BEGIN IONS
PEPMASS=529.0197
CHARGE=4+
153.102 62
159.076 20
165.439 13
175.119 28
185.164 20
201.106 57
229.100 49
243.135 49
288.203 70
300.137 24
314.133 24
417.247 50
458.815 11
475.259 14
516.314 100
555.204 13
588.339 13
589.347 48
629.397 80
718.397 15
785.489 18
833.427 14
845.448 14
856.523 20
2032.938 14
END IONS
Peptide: ADPTDSSQVGAPMAGVLVELR (90%)
Modifications: none; Error: -1.1 ppm; Matched intensity: 70%; Cleavages seen: 7 of 20; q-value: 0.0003; Protein match: Pyruvate carboxylase (SMACR_05967, A0A8S8ZUM7); Precursor neutral mass: 2112.050 Da
Ion assignments: 516.314 is y4, 629.397 is y5, 288.203 is y2, 201.106 is int(PM-CO), 417.247 is y3, 243.135 is int(EL), 229.100 is int(PM), 175.119 is y1, 314.133 is int(DPT), 300.137 is int(APM), 856.523 is y8, 159.076 is a2, 785.489 is y7

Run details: In terms of species, the sample is from Sordaria macrospora. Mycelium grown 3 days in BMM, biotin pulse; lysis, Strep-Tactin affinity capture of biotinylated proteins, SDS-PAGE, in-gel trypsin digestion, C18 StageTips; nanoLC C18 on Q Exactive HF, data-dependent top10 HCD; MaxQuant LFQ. Experimental condition: material: mycelium, biotin affinity-enriched proteins; medium: Biomalt maize medium. Protease: trypsin. Spectra were acquired on Q Exactive HF. Charge deconvolution was applied to those fragments whose charge was readable.